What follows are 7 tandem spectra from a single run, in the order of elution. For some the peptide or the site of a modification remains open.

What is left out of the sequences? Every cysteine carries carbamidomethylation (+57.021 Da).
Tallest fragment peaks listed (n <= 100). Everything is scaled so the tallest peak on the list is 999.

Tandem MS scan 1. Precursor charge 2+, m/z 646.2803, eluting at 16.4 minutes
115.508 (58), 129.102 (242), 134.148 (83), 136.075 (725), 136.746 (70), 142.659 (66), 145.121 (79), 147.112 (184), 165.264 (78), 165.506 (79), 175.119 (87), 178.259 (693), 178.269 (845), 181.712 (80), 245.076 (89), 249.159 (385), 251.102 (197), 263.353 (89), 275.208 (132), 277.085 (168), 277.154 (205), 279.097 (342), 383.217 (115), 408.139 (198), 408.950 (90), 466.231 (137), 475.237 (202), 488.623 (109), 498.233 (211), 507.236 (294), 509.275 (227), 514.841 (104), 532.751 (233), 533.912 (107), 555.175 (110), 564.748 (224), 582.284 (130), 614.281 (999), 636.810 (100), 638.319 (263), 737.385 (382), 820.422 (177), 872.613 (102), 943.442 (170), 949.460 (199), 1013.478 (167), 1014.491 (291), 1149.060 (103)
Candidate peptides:
1) YDEM(+15.99)VESM(+15.99)KK: 99%
Neutral mass: 1290.546 Da
Peak identities: 147.11 = y1; 275.21 = y2; 509.28 = y4; 638.32 = y5; 737.39 = y6; 507.24 = y8^2; 564.75 = y9^2; 279.10 = b2; 408.14 = b3; 555.18 = b4; 129.10 = y1-H2O; 820.42 = y7-CH4SO; 949.46 = y8-CH4SO; 475.24 = y8-CH4SO^2; 498.23 = y8-H2O^2; 532.75 = y9-CH4SO^2; 251.10 = a2; 614.28 = prec-CH4SO^2; 136.08 = imm(Y)

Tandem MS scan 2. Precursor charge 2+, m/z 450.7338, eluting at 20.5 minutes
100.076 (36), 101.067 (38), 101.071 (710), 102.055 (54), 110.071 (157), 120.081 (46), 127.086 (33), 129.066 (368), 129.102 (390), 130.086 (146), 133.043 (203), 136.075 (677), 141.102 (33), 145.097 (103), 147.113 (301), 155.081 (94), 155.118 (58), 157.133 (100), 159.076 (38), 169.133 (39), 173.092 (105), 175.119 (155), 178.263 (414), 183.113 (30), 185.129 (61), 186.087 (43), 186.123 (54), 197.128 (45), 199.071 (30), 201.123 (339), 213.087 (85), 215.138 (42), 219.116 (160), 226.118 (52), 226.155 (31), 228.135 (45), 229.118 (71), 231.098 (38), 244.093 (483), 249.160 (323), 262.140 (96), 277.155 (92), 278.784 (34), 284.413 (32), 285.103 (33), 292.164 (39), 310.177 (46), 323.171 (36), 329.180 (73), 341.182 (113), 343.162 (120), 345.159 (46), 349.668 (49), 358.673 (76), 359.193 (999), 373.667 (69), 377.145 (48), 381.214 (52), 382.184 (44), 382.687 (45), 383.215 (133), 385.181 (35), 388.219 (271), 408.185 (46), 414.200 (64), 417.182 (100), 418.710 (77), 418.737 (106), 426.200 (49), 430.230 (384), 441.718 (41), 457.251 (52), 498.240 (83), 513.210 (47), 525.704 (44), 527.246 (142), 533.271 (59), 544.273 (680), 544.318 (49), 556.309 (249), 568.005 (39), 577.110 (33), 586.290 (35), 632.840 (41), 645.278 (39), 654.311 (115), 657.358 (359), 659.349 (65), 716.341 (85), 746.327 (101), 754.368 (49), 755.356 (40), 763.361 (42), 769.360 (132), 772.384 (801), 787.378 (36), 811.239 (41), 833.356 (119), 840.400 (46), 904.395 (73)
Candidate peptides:
1) LACPAPSGK: 90%
Neutral mass: 899.453 Da
Peak identities: 147.11 = y1; 388.22 = y4; 556.31 = y6; 716.34 = y7; 358.67 = y7^2; 787.38 = y8; 185.13 = b2; 345.16 = b3; 129.10 = y1-H2O; 130.09 = y1-NH3; 186.12 = y2-H2O; 349.67 = y7-H2O^2; 769.36 = y8-H2O; 157.13 = a2; 133.04 = imm(C(cam))
Likely interfering peptide: GADINAPDK [z=2] - 129.07 = b2; 244.09 = b3; 262.14 = y2; 359.19 = y3; 430.23 = y4; 544.27 = y5; 657.36 = y6; 772.38 = y7

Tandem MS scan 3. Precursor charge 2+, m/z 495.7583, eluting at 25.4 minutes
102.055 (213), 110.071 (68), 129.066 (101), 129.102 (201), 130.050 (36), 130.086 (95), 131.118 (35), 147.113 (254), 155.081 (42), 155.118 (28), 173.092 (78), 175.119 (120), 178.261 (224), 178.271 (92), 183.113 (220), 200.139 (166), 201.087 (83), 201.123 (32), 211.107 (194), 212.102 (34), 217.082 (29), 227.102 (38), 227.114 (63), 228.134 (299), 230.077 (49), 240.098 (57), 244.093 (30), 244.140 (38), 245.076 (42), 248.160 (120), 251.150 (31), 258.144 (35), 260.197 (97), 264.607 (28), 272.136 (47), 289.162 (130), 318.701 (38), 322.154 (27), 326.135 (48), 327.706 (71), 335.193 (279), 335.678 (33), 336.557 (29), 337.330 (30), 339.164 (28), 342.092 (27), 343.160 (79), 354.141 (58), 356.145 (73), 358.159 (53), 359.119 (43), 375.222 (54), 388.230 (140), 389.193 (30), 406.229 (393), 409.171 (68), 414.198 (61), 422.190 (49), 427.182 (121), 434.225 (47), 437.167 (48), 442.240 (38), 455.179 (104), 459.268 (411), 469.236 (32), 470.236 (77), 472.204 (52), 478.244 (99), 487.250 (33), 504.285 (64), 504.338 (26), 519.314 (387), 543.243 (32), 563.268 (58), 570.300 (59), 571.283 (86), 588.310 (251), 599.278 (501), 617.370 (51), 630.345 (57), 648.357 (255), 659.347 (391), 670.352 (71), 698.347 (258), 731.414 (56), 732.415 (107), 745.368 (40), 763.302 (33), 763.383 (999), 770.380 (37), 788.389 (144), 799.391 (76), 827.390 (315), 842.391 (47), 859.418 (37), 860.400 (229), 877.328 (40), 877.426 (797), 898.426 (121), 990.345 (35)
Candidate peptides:
1) LNDELASTK: 99%
Neutral mass: 989.502 Da
Peak identities: 147.11 = y1; 248.16 = y2; 335.19 = y3; 406.23 = y4; 519.31 = y5; 648.36 = y6; 763.38 = y7; 877.43 = y8; 228.13 = b2; 343.16 = b3; 472.20 = b4; 129.10 = y1-H2O; 130.09 = y1-NH3; 630.35 = y6-H2O; 745.37 = y7-H2O; 859.42 = y8-H2O; 860.40 = y8-NH3; 211.11 = b2-NH3; 326.14 = b3-NH3; 455.18 = b4-NH3; 200.14 = a2; 487.25 = prec-NH3^2; 217.08 = internal-DE-CO; 230.08 = internal-ND; 245.08 = internal-DE; 358.16 = internal-DEL; 359.12 = internal-NDE; 102.06 = imm(E)

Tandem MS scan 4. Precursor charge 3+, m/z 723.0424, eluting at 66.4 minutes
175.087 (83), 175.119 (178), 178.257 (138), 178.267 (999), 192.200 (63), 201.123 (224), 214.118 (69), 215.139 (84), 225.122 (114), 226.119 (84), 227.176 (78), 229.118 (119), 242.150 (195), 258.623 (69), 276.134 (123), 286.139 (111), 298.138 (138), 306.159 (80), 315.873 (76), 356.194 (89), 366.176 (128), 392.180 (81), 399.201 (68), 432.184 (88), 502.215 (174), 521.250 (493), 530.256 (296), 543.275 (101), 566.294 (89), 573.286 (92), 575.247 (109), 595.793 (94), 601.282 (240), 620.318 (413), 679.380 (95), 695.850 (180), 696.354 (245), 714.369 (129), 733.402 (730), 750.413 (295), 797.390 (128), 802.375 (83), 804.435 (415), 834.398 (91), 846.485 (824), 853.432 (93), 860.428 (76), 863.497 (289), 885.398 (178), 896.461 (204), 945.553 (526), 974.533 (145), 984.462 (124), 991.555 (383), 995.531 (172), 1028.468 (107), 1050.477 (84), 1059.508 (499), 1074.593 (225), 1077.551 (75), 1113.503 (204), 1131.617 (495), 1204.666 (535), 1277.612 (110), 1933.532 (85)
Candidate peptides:
1) DFHGLVQVVIPQDESAASVR: 90%
Neutral mass: 2166.105 Da
Peak identities: 175.12 = y1; 834.40 = y8; 1059.51 = y10; 530.26 = y10^2; 797.39 = b7; 399.20 = b7^2; 896.46 = b8; 995.53 = b9; 521.25 = y10-H2O^2
Likely interfering peptide: SDIGEVILVGGMTR [z=2] - 502.22 = b5; 601.28 = b6; 620.32 = y6; 714.37 = b7; 733.40 = y7; 846.49 = y8; 945.55 = y9; 1074.59 = y10; 1131.62 = y11

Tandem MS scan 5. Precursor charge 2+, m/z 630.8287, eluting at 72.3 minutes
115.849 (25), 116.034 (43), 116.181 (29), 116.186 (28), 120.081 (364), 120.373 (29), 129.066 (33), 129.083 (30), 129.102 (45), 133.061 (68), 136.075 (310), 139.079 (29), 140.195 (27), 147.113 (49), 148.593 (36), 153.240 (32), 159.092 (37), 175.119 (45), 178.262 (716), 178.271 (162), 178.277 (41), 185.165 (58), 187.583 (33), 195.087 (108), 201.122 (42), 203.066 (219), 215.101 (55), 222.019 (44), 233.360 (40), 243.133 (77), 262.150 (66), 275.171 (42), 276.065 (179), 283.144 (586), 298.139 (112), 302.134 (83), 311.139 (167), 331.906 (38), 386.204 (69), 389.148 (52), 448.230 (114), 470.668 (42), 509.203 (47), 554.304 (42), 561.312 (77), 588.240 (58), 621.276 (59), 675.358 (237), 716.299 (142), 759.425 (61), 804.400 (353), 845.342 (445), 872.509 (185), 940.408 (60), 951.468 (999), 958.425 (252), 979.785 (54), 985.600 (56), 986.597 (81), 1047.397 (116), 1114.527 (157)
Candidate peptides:
1) DCLLELIEQK: 90%
Neutral mass: 1259.643 Da
Peak identities: 147.11 = y1; 275.17 = y2; 759.43 = y6; 872.51 = y7; 985.60 = y8; 276.07 = b2; 389.15 = b3; 129.10 = y1-H2O; 386.20 = y3-H2O
Likely interfering peptide: FYFENLWSR [z=2] - 175.12 = y1; 262.15 = y2; 311.14 = b2; 448.23 = y3; 561.31 = y4; 675.36 = y5; 804.40 = y6; 951.47 = y7; 1114.53 = y8

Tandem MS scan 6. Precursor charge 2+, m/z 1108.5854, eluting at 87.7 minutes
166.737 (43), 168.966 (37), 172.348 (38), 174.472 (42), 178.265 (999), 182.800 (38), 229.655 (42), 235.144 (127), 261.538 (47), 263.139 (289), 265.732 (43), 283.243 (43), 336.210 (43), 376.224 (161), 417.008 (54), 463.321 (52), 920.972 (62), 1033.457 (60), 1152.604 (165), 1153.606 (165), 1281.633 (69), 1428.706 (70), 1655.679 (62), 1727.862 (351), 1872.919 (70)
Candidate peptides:
1) YVIIPTTFEPGYTGEFLLR: 90%
Neutral mass: 2215.156 Da
Peak identities: 1152.60 = y10; 1281.63 = y11; 1428.71 = y12; 1727.86 = y15; 920.97 = y16^2; 263.14 = b2; 376.22 = b3; 235.14 = a2; 1153.61 = y10 iso1

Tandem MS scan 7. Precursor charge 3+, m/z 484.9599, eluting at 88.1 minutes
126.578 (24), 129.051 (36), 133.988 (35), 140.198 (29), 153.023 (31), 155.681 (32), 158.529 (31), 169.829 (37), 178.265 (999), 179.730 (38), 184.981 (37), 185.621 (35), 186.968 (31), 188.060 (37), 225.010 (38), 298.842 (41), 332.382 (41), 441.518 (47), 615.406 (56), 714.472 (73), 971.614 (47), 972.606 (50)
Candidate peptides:
1) GDLVPSGIVLELLK: 60%
2) something unlisted: 40%
Neutral mass: 1451.858 Da
Peak identities: 615.41 = y5; 714.47 = y6; 971.61 = y9

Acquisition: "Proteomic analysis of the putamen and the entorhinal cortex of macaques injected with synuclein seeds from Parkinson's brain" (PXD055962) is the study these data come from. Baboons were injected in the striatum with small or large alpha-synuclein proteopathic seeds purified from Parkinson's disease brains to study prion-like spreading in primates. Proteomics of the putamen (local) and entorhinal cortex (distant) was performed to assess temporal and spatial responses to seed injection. Recorded for this sample: organism: Papio (baboon). The proteins had been digested by trypsin. The fragmentation method was HCD, and the measurements were made on Orbitrap Fusion Lumos.